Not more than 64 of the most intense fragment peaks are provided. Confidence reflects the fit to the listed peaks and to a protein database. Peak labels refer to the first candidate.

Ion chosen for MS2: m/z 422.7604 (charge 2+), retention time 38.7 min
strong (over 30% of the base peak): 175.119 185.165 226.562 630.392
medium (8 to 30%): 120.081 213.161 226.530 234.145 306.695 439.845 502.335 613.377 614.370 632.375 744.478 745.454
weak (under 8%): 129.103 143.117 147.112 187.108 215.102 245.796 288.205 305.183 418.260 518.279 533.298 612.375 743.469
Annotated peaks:
| m/z | ion |
|---|---|
| 147.112 | y1 |
| 234.145 | y2 |
| 305.183 | y3 |
| 418.260 | y4 |
| 533.298 | y5 |
| 745.454 | y7 |
| 213.161 | b2 |
| 129.103 | y1-H2O |
| 185.165 | a2 |
Likeliest peptide: VLVDLASK
Posterior probability: 99%
Modifications: none; Calculated monoisotopic mass: 843.5066 Da; Bond coverage: 7 of 7; Source protein: Late embryogenesis abundant protein LEA-2 subgroup domain-containing protein (FOMPIDRAFT_1039301, S8ELR3); Residues: 231-238; Stretches of unproven order: none

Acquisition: Source organism: Fomitopsis pinicola. Digested with trypsin. Acquired on Orbitrap Exploris 480.